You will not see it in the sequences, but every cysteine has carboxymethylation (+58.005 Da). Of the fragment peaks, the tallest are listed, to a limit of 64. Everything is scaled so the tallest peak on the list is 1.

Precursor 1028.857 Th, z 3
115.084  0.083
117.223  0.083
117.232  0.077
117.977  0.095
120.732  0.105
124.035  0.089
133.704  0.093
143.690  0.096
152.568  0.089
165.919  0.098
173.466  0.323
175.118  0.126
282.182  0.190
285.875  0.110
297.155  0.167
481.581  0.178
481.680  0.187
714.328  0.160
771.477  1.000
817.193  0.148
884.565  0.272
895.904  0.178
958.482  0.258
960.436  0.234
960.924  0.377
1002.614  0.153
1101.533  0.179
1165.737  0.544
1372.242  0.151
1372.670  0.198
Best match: ADGVTVTCKVEHESFEEPALIPVTLSVR [0.60]
Measured neutral mass: 3083.549 Da
Peak labels: 175.118 [y1] | 282.182 [int PAL] | 714.328 [b13(2+)] | 771.477 [y7] | 884.565 [y8] | 895.904 [b16(2+)] | 960.436 [b17(2+)] | 1165.737 [y11]

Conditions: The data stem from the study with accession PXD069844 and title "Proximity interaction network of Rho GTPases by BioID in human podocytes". The sample derives from Homo sapiens. Conditions of this sample: material: immortalized podocytes, streptavidin pulldown; treatment: BioID bait Cdc42; genotype: wild type. Digestion enzyme: trypsin. For these measurements the instrument was Orbitrap Fusion.